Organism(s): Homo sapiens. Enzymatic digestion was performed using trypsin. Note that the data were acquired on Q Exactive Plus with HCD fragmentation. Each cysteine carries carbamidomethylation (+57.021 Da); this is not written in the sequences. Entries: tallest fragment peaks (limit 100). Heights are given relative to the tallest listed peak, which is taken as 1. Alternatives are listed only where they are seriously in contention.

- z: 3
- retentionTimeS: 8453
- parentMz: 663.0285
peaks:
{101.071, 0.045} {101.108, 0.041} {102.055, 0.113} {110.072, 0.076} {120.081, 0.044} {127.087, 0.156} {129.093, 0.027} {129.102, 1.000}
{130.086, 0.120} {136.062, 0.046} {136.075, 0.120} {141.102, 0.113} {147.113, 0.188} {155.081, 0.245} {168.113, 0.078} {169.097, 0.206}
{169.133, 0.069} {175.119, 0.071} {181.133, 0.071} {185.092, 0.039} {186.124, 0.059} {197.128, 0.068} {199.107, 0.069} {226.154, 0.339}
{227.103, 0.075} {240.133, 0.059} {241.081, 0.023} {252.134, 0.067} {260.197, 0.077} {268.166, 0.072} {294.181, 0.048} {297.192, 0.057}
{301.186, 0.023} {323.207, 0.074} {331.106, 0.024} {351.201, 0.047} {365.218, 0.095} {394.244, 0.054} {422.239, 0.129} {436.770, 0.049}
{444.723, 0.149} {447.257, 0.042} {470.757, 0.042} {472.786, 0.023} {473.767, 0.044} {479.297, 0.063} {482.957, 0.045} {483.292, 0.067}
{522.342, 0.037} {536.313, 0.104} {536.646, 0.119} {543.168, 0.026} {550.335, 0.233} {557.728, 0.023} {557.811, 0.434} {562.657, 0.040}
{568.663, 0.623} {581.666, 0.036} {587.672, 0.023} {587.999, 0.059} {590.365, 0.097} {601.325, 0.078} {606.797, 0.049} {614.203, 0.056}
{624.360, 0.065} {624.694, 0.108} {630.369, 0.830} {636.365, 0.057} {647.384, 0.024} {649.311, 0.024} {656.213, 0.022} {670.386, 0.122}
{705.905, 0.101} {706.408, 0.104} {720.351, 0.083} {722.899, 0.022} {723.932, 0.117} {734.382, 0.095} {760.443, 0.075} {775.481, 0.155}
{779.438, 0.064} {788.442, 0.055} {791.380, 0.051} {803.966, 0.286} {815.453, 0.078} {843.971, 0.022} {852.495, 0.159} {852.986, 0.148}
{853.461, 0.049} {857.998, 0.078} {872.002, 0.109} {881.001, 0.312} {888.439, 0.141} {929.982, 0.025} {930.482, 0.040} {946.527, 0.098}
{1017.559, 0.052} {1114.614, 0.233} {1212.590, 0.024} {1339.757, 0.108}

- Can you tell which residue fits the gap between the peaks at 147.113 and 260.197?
  The spacing comes out at 113.084. That corresponds to leucine or isoleucine (L/I), residue mass 113.084.

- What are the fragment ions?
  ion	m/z
y1 +K	147.113
y2 +L	260.197
y9	1212.590
y9++	606.797
y15+++	601.325
y16++ +G	929.982
b2 +KG	186.124
b5 +PPV	479.297
b6 +A	550.335
b7 +P	647.384
b8 +K	775.481
b9++ +P	436.770
y1-H2O	129.102
y1-NH3	130.086
y6-H3PO4	760.443
y7-H3PO4	946.527
y7-H3PO4++	473.767
y8-H3PO4	1017.559
y9-H3PO4	1114.614
y9-H3PO4++	557.811
y11-H3PO4	1339.757
y11-H3PO4++	670.386
y12-H3PO4++	705.905
y14-H3PO4++	803.966
y15-H3PO4++	852.495
y16-H3PO4++	881.001
b2-H2O	168.113
b2-NH3	169.097
b15-H3PO4++	815.453
b16-H3PO4++	872.002
a1	101.108
a6	522.342
precursor-H3PO4+++	630.369
internal-GP-CO	127.087
internal-GP	155.081
internal-PV-CO	169.133
internal-PV	197.128
internal-PK	226.154
internal-GPP	252.134
internal-PVA	268.166
internal-PPV	294.181
internal-APK	297.192
internal-PKP	323.207
internal-GPPV	351.201
internal-PPVA	365.218
internal-APKP	394.244
internal-PPVAPK	590.365
Q immonium	101.071
F immonium	120.081
y12-H3PO4++ isotope	706.408
y16++ isotope	930.482

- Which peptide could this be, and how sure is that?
  1. KGPPVAPKPAWFRQS(ph)LK | secure